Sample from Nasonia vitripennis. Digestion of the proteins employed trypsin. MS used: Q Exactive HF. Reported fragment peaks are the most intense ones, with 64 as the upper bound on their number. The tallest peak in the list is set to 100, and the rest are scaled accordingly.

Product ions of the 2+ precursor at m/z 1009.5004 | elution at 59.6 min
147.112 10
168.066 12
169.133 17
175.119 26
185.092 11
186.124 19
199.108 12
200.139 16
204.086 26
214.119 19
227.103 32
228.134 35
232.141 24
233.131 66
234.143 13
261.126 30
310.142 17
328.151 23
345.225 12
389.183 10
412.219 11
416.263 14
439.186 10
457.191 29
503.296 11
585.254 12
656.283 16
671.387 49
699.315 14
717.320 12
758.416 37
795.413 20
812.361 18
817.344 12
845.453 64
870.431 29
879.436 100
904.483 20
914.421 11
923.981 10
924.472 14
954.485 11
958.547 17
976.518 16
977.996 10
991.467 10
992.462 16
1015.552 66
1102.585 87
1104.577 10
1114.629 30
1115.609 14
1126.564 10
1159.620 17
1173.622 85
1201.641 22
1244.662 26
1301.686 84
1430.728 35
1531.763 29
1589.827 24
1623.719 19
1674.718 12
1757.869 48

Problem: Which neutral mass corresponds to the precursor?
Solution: It comes to 2016.986 Da, via (m/z − 1.00728) × 2.

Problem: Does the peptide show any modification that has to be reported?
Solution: Reportable modification: yes; oxidation on M1.

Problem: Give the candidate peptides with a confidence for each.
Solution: M(+15.99)LPETEGAASGLSSPASALGR (prob. 99%)

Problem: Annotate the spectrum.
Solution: y1 (175.119), internal SP (185.092), internal PE-CO (199.108), internal PE (227.103), y2 (232.141), a2 (233.131), b2 (261.126), internal PET-H2O (310.142), internal PET (328.151), y3 (345.225), y4 (416.263), internal PETE (457.191), y5 (503.296), internal PETEGA (585.254), y7 (671.387), b6 (717.320), y8 (758.416), y9 (845.453), y19-H2O++ (870.431), y19++ (879.436), y11 (1015.552), y12 (1102.585), y13 (1173.622), y14 (1244.662), y15 (1301.686), y16 (1430.728), y17 (1531.763), y19 (1757.869)

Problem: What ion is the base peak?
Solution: Assignment for m/z 879.436: y19++, i.e. the last 19 residues (PETEGAASGLSSPASALGR), charge 2+.

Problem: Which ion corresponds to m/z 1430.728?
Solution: It is y16 at m/z 1430.728: the last 16 residues (EGAASGLSSPASALGR), charge 1+.